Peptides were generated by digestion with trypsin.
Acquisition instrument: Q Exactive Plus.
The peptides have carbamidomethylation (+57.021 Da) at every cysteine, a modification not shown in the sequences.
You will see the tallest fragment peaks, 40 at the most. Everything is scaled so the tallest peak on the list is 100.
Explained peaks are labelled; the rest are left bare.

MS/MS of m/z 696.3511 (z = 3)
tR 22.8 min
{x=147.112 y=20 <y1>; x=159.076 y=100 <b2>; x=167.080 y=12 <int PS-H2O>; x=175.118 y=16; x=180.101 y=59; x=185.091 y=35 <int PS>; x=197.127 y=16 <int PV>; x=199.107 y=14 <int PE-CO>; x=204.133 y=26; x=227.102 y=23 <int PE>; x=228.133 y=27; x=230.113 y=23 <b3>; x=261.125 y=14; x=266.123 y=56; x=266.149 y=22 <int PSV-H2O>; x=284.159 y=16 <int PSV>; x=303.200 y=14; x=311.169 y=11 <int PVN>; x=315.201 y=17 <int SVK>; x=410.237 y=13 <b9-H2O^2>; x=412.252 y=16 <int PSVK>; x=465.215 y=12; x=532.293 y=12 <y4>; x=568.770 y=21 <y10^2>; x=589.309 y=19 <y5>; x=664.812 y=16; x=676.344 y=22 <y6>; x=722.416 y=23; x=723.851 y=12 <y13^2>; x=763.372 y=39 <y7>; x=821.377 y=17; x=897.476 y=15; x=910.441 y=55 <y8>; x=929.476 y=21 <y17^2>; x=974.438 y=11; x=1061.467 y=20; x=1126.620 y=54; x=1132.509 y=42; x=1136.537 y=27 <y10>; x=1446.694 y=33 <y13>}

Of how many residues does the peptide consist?
It has 20 residues.

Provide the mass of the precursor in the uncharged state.
2086.031 Da, which is the difference m/z − 1.00728 multiplied by 3.

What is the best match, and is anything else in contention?
* SAAPSVKPVNPEFSSGPCKK, 0.90

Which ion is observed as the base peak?
m/z 159.076 corresponds to b2, i.e. the first 2 residues (SA), charge 1+.

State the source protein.
phosphoserine transaminase (PSAT, B7FRD6), residues 32 to 51.

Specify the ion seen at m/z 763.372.
m/z 763.372 = y7; the last 7 residues (SSGPCKK), charge 1+.